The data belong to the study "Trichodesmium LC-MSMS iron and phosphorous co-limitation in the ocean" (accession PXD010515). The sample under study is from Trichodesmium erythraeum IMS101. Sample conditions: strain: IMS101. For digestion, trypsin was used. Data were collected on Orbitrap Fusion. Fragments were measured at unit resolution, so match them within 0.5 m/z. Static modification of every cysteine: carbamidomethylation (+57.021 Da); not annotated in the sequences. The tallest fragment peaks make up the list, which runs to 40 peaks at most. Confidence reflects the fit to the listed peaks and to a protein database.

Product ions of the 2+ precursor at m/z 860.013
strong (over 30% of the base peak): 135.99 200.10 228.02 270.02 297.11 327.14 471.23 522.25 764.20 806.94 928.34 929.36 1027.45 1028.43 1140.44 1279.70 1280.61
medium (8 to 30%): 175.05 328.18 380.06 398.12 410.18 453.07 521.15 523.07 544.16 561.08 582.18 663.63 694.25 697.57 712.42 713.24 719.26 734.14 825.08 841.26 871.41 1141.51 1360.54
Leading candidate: NLVLPQALASLQPVGAK (prob. 90%)
Mods: none
Theoretical neutral mass: 1718.0091 Da
Matched intensity: 29%
Observed mass: 1718.011 Da
Residues whose order the peaks leave open: N1-L2, P5-S10, L11-Q12, P13-K17
Identified fragments:
ion	m/z
b3	327.14
y5	471.23
b2	228.02
a2	200.10
y13	1279.70
y13 iso1	1280.61
y7	712.42
b7-NH3	719.26
y6-NH3	582.18